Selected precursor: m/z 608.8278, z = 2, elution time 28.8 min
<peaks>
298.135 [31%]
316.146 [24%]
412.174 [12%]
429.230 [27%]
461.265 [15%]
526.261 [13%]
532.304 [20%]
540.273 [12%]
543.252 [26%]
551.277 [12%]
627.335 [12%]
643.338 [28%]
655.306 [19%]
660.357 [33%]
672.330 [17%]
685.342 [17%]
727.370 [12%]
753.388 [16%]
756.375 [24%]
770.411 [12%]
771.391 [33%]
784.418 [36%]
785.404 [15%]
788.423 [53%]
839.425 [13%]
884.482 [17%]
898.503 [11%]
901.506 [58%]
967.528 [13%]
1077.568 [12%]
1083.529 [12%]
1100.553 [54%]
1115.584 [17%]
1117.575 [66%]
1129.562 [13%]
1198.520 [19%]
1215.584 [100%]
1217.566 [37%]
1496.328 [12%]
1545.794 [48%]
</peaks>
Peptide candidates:
  DSIIQQATKNV [very strong, 99%]
Modified residues: none
Chemical formula: C51H89N15O19
Explained intensity: 41%
Bonds covered: 5 of 10
Neutral mass: 1215.641 Da
Residues the ladder does not order: D1-I3, T8-V11
Peak assignments: 298.135 = b3-H2O+; 316.146 = b3+; 429.230 = b4+; 461.265 = y4+; 532.304 = y5+; 643.338 = y6-NH3+; 660.357 = y6+; 685.342 = b6+; 756.375 = b7+; 770.411 = y7-H2O+; 771.391 = y7-NH3+; 788.423 = y7+; 839.425 = b8-H2O+; 884.482 = y8-NH3+; 901.506 = y8+; 967.528 = b9-H2O+

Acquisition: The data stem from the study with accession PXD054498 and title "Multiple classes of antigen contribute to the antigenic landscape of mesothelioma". The origin of the sample is Homo sapiens. Sample conditions: material: pleural effusion cells; clinical group: epithelioid malignant pleural mesothelioma; extract: HLA class I peptides (W6/32 immunoprecipitation). The spectra come from peptides that were not subjected to protease digestion. The data come from Bruker Daltonics timsTOF series.